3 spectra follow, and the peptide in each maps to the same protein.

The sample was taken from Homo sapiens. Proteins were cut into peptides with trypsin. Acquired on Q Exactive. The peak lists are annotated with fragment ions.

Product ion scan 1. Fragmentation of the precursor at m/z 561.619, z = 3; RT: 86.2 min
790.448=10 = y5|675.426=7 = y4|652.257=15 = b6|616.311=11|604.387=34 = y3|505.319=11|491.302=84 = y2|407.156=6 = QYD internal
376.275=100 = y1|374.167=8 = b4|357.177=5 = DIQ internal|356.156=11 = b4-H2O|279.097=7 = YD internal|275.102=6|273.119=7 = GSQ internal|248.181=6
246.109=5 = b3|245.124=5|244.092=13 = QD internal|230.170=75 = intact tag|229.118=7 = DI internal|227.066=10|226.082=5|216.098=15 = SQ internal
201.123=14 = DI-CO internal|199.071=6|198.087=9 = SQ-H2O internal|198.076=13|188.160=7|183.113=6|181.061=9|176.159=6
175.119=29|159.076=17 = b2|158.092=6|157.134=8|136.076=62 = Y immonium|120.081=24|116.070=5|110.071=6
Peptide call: TGSQYDIQDAIDK(tmt)
Chance of being right: 99%

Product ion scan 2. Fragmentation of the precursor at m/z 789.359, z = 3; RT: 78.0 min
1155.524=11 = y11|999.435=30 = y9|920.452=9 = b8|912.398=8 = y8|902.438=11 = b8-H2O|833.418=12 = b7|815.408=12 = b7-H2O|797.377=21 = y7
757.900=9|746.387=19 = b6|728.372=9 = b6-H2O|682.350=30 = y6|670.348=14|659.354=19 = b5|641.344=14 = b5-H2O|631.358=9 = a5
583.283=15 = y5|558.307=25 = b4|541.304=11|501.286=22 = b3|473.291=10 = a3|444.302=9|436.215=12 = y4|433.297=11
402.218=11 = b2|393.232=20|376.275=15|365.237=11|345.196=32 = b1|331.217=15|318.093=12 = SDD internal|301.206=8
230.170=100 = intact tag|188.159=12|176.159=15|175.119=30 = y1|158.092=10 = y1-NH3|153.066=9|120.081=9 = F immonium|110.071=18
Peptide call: (tmt)-N(deam)GVGTSSSM(ox)GSGVSDDVFSSSR
Chance of being right: 99%

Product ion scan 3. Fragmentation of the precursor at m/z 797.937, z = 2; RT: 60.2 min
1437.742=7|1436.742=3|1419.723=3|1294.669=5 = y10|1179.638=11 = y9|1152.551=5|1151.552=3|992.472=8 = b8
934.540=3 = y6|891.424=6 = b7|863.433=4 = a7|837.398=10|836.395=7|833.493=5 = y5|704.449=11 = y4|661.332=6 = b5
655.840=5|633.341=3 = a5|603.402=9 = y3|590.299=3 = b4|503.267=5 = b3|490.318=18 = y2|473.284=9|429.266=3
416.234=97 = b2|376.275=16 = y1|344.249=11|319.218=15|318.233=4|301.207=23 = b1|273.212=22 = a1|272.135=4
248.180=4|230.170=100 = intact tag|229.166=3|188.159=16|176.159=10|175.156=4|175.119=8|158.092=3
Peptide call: (tmt)-AN(deam)SSATETINK(tmt)
Chance of being right: 99%

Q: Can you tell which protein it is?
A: Desmoplakin (DSP, P15924).